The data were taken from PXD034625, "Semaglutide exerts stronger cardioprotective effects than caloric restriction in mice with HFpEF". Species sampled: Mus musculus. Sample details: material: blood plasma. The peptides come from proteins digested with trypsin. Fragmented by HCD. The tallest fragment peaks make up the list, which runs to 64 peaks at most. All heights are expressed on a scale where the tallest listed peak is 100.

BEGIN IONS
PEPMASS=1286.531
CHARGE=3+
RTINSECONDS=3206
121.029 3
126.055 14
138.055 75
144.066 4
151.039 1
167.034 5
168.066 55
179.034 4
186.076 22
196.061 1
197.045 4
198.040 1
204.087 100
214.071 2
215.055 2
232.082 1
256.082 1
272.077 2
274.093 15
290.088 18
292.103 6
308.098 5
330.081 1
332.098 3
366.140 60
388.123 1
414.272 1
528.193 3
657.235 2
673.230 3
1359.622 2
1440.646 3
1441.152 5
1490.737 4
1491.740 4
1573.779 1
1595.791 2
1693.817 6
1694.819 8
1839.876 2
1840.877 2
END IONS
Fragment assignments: none made
Ranking: not identified
Neutral mass: 3856.571 Da